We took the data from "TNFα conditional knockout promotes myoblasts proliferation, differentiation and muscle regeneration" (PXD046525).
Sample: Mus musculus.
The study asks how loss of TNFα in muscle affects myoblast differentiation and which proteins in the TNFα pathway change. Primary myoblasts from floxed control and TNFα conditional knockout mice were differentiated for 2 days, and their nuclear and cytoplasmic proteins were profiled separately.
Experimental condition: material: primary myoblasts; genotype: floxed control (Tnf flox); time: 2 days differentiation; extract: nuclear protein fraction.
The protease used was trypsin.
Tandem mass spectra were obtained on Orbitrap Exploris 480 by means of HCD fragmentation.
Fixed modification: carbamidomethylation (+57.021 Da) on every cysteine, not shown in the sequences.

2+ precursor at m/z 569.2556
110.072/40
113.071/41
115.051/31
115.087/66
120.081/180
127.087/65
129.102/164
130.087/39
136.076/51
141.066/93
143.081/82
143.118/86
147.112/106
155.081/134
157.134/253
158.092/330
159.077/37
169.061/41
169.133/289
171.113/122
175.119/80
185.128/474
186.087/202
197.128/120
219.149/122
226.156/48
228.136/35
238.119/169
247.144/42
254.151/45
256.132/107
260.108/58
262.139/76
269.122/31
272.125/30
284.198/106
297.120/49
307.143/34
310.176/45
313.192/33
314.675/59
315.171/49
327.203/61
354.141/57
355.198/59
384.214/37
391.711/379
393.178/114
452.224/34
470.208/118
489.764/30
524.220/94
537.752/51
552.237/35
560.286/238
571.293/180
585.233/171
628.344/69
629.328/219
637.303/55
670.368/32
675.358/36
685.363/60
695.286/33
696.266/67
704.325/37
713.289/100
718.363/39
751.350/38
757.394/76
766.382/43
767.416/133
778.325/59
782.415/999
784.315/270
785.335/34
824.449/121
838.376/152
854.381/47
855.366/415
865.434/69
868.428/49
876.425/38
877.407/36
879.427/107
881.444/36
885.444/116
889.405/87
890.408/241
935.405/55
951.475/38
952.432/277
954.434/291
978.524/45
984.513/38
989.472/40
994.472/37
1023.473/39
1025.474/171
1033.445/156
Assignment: NANSNLMMDK
Confidence: 0.90
Could also be: none
Modified residues: none; Elemental formula: C44H76N14O17S2; Theoretical neutral mass: 1136.4954 Da; Mass error: +1.1 ppm; Share of listed intensity explained: 16%; From protein: Kinectin (Ktn1, Q61595); Location: 242-251; Organism: Mus musculus; Precursor neutral mass: 1136.497 Da; Cleavage: one end was not made by the enzyme; Order not fixed by the main ion series: none
Assignments: 129.102 [y1-H2O]; 130.087 [y1-NH3]; 147.112 [y1]; 158.092 [a2]; 169.061 [b2-NH3]; 186.087 [b2]; 262.139 [y2]; 393.178 [y3]; 524.220 [y4]; 637.303 [y5]; 751.350 [y6]; 838.376 [y7]; 935.405 [y8-NH3]; 952.432 [y8]; 1023.473 [y9]